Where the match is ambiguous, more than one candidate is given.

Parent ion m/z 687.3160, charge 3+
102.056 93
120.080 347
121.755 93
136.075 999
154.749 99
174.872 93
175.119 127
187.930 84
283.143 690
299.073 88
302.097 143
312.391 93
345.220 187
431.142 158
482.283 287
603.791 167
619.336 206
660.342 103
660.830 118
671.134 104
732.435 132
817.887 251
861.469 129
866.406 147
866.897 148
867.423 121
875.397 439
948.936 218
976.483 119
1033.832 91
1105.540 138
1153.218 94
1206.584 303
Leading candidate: YFDGEELTEDEIHHGIR
Match confidence: very strong
Alternatives: -
PTMs: none
Molecular formula: C90H130N24O32
Theoretical neutral mass: 2058.9283 Da
Explained intensity: 84%
Protein: Elongation factor G (fusA, A0A4P9CBN8)
Residues: 225-241
Stretches of unproven order: G4-E6, G15-I16
Peak identities:
| m/z | ion |
|---|---|
| 102.056 | immonium E |
| 120.080 | immonium F |
| 136.075 | immonium Y |
| 175.119 | y1 |
| 283.143 | a2 |
| 302.097 | int. DGE |
| 345.220 | y3 |
| 431.142 | int. DGEE |
| 482.283 | y4 |
| 603.791 | y10++ |
| 619.336 | y5 |
| 660.342 | y11++ |
| 732.435 | y6 |
| 817.887 | y14++ |
| 861.469 | y7 |
| 866.406 | y15-H2O++ |
| 866.897 | y15-NH3++ |
| 875.397 | y15++ |
| 948.936 | y16++ |
| 976.483 | y8 |
| 1105.540 | y9 |
| 1206.584 | y10 |

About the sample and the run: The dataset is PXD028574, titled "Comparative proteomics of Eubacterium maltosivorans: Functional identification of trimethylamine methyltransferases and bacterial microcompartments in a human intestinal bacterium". Organism of origin: Eubacterium maltosivorans. Sample conditions: material: cells; medium: basal medium with 2.5 g/L peptone and 2.5 g/L yeast extract; treatment: choline; dose: 20 mM; time: late exponential phase. Proteolysis was carried out with trypsin. Acquisition details: instrument Orbitrap Exploris 480, fragmentation HCD.